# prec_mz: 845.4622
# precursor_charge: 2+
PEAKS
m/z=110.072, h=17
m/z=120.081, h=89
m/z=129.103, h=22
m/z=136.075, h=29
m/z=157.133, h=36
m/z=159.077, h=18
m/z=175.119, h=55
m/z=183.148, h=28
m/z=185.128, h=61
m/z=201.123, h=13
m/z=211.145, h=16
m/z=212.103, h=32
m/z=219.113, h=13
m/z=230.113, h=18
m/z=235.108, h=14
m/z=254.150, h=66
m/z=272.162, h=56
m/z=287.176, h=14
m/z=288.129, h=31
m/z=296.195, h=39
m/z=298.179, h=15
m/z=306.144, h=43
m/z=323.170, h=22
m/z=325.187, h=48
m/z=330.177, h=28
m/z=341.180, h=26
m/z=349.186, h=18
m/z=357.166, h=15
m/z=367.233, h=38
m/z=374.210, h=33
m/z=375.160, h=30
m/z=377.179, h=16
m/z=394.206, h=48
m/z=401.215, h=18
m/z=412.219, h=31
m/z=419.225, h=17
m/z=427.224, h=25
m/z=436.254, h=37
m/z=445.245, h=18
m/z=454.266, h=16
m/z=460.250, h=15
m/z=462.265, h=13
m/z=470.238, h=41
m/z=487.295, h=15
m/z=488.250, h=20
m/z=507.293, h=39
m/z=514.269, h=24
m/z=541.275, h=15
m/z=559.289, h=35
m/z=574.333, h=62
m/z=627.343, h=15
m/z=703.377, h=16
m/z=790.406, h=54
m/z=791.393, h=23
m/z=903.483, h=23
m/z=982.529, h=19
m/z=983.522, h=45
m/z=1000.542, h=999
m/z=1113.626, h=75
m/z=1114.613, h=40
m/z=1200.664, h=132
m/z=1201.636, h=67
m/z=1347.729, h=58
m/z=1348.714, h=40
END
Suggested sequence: LASAFSLPISESLAQR (firm, 99%)
Modifications: none
Formula: C75H124N20O24
Monoisotopic mass: 1688.9097 Da
Precursor mass error: +0.1 ppm
Matched intensity: 72%
Backbone bonds with an ion: 13 of 15
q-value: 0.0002
Marked peaks: 1000.54: y9; 1200.66: y11; 120.08: imm. F; 1113.63: y10; 254.15: b3-18; 574.33: y5; 185.13: b2; 1347.73: y12; 272.16: b3; 175.12: y1; 790.41: y7; 325.19: b4-18; 983.52: y9-17; 306.14: int. SAF; 157.13: a2; 559.29: b6-18; 374.21: y3; 212.10: int. ASA-18; 183.15: int. LP-28; 903.48: y8; 982.53: y9-18; 445.25: int. FSLP; 159.08: int. AS; 230.11: int. ASA; 377.18: int. ASAF; 211.15: int. LP; 703.38: y6; 298.18: int. SLP; 487.30: y4; 235.11: int. FS; 219.11: int. AF; 201.12: int. SL

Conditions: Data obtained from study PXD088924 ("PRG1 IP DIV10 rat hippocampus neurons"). The origin of the sample is Rattus norvegicus. Experimental condition: material: primary hippocampal neurons, immunoprecipitate; time: 10 days in vitro. Digestion protease: trypsin. Spectrometer: Q Exactive HF-X. These are deconvoluted peaks, so an ion of higher charge, the precursor included, can appear at its 1+ m/z.